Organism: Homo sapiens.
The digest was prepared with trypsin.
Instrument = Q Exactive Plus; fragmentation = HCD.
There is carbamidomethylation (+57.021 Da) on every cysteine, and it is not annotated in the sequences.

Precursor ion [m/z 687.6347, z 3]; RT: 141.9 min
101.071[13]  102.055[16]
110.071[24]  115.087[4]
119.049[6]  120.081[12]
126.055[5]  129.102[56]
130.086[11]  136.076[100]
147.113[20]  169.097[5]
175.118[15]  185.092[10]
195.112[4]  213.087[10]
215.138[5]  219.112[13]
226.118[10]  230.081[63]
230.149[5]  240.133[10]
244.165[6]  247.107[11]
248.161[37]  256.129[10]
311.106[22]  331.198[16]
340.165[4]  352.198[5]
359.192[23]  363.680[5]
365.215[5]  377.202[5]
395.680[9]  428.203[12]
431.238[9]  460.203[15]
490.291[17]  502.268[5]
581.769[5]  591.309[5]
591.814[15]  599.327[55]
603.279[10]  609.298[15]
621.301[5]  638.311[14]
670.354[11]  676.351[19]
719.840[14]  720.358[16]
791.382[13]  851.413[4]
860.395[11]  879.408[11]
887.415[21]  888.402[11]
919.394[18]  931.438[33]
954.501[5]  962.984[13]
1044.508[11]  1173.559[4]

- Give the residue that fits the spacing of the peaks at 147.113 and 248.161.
  The observed gap, 101.048, agrees with the residue mass of threonine (T), 101.048.

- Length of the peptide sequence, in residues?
  Peptide length = 17 residues.

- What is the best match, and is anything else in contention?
  * YM(ox)LTHQELAS(ph)DGEIETK	0.99

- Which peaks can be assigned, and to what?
  101.071 -> Imm-Q, 102.055 -> Imm-E, 110.071 -> Imm-H, 129.102 -> y1-H2O, 130.086 -> y1-NH3, 136.076 -> Imm-Y, 147.113 -> y1, 215.138 -> internal LT, 230.149 -> y2-H2O, 247.107 -> b2-CH4SO, 248.161 -> y2, 311.106 -> b2, 352.198 -> internal LTH, 359.192 -> y3-H2O, 377.202 -> y3, 395.680 -> b6(2+), 460.203 -> b7(2+), 490.291 -> y4, 676.351 -> y6, 719.840 -> y13-H3PO4(2+), 791.382 -> y7, 860.395 -> y8-H3PO4, 919.394 -> b7, 931.438 -> y9-H3PO4, 1044.508 -> y10-H3PO4, 1173.559 -> y11-H3PO4

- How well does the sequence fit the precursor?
  That is an error of +0.6 ppm, since the calculated m/z is 687.6343.